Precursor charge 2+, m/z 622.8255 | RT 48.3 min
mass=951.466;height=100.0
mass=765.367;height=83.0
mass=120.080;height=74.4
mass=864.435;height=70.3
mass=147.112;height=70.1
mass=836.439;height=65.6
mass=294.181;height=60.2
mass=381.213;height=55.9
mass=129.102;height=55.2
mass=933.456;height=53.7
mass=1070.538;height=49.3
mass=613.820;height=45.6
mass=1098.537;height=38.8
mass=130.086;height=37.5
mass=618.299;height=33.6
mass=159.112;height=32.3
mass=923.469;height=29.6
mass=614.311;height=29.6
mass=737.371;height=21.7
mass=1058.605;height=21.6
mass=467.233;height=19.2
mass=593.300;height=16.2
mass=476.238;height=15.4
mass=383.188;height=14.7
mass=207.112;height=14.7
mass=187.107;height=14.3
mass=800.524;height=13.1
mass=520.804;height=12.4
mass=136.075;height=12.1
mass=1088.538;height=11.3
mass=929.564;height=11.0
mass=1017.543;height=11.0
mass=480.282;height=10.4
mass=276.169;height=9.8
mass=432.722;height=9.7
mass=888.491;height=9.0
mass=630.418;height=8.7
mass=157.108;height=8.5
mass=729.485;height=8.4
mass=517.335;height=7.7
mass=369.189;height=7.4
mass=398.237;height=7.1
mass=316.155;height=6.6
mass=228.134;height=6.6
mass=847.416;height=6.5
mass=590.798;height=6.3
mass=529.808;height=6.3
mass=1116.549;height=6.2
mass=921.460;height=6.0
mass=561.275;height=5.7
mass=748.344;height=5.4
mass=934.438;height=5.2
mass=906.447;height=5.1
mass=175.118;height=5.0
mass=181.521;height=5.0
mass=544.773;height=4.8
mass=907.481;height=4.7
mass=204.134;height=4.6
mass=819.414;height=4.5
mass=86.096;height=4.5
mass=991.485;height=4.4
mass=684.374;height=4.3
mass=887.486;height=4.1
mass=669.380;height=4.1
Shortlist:
- RPSGYGFVSFK: near certain
Modified residues: none
Elemental formula: C59H85N15O15
Error: +1.2 ppm
Share of listed intensity explained: 83%
Bonds covered: 8 of 10
From protein: RRM domain-containing protein (KIW84_051668, A0A9D4WMP7)
Ions assigned: {"Imm-F": 120.080, "y(1)-18": 129.102, "y(1)-17": 130.086, "Imm-Y": 136.075, "y(1)": 147.112, "internal-VS-28": 159.112, "internal-VS": 187.107, "y(2)-18": 276.169, "y(2)": 294.181, "y(3)": 381.213, "b(7)^2": 383.188, "b(8)^2": 432.722, "b(9)-18^2": 467.233, "b(9)^2": 476.238, "y(4)": 480.282, "y(10)^2": 544.773, "b(5)": 561.275, "p-18^2": 613.820, "p-17^2": 614.311, "b(6)": 618.299, "y(6)": 684.374, "a(7)": 737.371, "b(7)-17": 748.344, "b(7)": 765.367, "a(8)": 836.439, "b(8)-17": 847.416, "b(8)": 864.435, "a(9)": 923.469, "b(9)-18": 933.456, "b(9)-17": 934.438, "b(9)": 951.466, "y(9)": 991.485, "y(10)-18": 1070.538, "y(10)": 1088.538, "b(10)": 1098.537}

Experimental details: The sample is from Lathyrus oleraceus. Sample details: material: chloroplast membrane fraction; extract: sucrose gradient membrane fraction, in-gel tryptic digest. The digest was prepared with trypsin. What were the spectra measured on? Orbitrap Eclipse.